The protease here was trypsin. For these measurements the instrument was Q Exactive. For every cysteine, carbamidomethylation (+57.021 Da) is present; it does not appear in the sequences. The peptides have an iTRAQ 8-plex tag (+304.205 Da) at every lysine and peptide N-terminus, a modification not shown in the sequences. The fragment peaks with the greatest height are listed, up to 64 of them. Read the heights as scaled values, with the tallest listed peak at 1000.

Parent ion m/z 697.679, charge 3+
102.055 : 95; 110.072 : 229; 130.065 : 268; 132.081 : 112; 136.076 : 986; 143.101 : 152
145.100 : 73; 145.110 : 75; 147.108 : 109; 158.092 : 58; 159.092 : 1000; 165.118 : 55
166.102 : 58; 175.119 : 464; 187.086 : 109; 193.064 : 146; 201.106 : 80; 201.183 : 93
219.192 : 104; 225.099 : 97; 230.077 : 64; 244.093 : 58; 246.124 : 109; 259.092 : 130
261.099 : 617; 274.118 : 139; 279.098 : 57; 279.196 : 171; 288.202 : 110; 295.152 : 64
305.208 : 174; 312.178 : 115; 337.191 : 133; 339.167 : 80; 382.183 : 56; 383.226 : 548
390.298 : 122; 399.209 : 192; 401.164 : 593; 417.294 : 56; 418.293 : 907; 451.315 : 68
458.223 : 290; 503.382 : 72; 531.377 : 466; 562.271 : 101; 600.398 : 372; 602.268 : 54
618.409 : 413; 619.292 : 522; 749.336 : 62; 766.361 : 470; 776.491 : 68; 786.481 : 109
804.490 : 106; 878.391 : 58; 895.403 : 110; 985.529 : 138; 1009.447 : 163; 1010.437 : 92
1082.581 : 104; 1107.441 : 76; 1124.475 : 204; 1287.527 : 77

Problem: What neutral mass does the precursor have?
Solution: 2090.015 Da, i.e. (m/z − 1.00728) × 3.

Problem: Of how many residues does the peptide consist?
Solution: It contains 14 residues.

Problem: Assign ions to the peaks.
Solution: 175.119 is y1; 312.178 is y2; 399.209 is y3; 562.271 is y4; 619.292 is y5; 766.361 is y6; 895.403 is y7; 1009.447 is y8; 1124.475 is y9; 1287.527 is y10; 418.293 is b1; 531.377 is b2; 618.409 is b3; 804.490 is b4; 1082.581 is b6; 158.092 is y1-NH3; 295.152 is y2-NH3; 382.183 is y3-NH3; 602.268 is y5-NH3; 749.336 is y6-NH3; 1107.441 is y9-NH3; 600.398 is b3-H2O; 786.481 is b4-H2O; 390.298 is a1; 503.382 is a2; 776.491 is a4; 225.099 is internal SH; 230.077 is internal DN; 244.093 is internal NE; 246.124 is internal SW-CO; 274.118 is internal SW; 279.098 is internal YD; 102.055 is imm E; 110.072 is imm H; 136.076 is imm Y; 159.092 is imm W

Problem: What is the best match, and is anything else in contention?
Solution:
1. LISWYDNEFGYSHR (confident, 99%)